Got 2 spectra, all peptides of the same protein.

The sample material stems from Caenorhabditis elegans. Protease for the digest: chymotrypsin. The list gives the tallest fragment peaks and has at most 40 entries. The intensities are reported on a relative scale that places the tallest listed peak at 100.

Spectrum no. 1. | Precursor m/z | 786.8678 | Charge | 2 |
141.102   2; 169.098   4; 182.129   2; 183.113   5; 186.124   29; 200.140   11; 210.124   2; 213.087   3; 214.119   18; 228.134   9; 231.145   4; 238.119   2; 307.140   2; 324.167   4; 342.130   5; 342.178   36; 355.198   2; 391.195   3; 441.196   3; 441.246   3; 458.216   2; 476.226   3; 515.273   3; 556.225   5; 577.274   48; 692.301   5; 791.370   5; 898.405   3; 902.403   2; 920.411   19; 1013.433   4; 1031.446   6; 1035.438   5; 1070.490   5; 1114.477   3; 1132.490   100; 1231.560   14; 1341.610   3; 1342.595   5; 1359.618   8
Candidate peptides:
  NVQVPDEVDWRDT 99%
Identified fragments: {"186.124": "a(2)", "200.140": "internal VQ-CO", "213.087": "internal PD", "214.119": "b(2)", "228.134": "internal VQ", "324.167": "b(3)-H2O", "342.130": "internal PDE", "342.178": "b(3)", "391.195": "y(3)", "441.196": "internal VPDE", "441.246": "b(4)", "458.216": "internal DWR", "556.225": "internal PDEVD", "577.274": "y(4)", "692.301": "y(5)", "791.370": "y(6)", "902.403": "y(7)-H2O", "920.411": "y(7)", "1035.438": "y(8)", "1114.477": "y(9)-H2O", "1132.490": "y(9)", "1231.560": "y(10)", "1341.610": "y(11)-H2O", "1342.595": "y(11)-NH3", "1359.618": "y(11)"}

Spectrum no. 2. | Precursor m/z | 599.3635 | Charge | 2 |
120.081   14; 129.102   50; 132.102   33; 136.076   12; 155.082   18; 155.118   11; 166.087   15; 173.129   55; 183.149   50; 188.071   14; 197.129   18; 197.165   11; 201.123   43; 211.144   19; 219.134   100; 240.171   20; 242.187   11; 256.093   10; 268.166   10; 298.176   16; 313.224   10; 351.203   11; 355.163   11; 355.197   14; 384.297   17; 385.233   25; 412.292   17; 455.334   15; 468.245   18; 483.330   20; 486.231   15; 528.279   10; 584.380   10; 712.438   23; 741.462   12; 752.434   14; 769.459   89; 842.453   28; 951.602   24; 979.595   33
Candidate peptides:
  KIAVATQGPISI 99%
Identified fragments: {"132.102": "y(1)", "155.082": "internal GP", "183.149": "internal PI-CO", "201.123": "y(2)-H2O", "211.144": "internal PI", "219.134": "y(2)", "242.187": "b(2)", "268.166": "internal GPI", "298.176": "internal PIS", "313.224": "b(3)", "355.197": "internal GPIS", "384.297": "a(4)", "385.233": "b(8)(2+)", "412.292": "b(4)", "455.334": "a(5)", "483.330": "b(5)", "584.380": "b(6)", "712.438": "b(7)", "741.462": "a(8)", "752.434": "b(8)-NH3", "769.459": "b(8)", "951.602": "a(10)", "979.595": "b(10)"}

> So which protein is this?
Cathepsin L-like (cpl-1, O45734).

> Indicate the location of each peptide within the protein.
NVQVPDEVDWRDT (117-129), KIAVATQGPISI (243-254).

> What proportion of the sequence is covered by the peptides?
The protein has 337 residues and they cover 25 of them (7%).